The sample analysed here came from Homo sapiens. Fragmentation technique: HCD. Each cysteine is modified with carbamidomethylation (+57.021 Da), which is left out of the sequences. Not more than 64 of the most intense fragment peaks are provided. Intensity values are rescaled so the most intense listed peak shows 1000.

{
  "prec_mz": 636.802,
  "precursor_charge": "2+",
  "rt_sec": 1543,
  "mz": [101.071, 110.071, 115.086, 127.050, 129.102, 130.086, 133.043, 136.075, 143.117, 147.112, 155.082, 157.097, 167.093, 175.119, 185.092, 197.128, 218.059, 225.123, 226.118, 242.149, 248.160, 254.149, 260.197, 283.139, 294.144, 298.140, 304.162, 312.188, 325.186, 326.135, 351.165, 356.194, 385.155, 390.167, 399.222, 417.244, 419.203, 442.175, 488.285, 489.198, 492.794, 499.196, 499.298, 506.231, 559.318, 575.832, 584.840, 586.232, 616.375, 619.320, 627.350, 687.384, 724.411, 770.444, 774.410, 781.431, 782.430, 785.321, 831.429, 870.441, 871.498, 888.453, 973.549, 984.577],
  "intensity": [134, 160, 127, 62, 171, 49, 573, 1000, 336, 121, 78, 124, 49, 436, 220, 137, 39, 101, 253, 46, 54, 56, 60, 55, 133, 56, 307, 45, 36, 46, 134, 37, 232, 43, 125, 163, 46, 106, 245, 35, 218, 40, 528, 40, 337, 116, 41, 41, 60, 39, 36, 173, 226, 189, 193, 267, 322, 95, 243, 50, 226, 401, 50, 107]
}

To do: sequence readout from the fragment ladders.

With m/z 636.802 and charge 2+, the precursor has a neutral mass of 1271.589 Da.

Start at 19.018 (water plus a proton) and follow the y series from the C-terminus:
y1 175.119: +156.101 = R
y2 304.162: +129.043 = E
y3 417.244: +113.082 = L/I
y4 488.285: +71.041 = A
y5 559.318: +71.033 = A
y6 687.384: +128.066 = Q
y7 774.410: +87.026 = S
y8 831.429: +57.019 = G
y9 888.453: +57.024 = G
Step from the final y ion to the whole peptide (MH+): 384.14 = a gap, not read here

We read the b series from the N-terminus, starting from a proton (1.007):
b ion 225.123: +224.116 = a gap, not read here
b ion 385.155: +160.032 = C(+57.02)
b ion 442.175: +57.020 = G
b ion 499.196: +57.021 = G
b ion 586.232: +87.036 = S
b ion 785.321: +199.089 = possibly A + Q

Reading, N- to C-terminus: {224.116}CGGSQAALER (unresolved stretches are given as masses). Any L could be I.

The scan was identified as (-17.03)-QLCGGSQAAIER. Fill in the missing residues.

Gap 224.116 -> (-17.03)-QL (224.116)
Calculated mass 1271.593 Da; observed 1271.589 Da.

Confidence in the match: firm
Matched peaks:
101.071,Q immonium
133.043,C(cam) immonium
175.119,y1+
197.128,a2+
225.123,b2+
304.162,y2+
385.155,b3+
417.244,y3+
442.175,b4+
488.285,y4+
499.196,b5+
559.318,y5+
586.232,b6+
687.384,y6+
774.410,y7+
785.321,b8+
831.429,y8+
870.441,y9-H2O+
888.453,y9+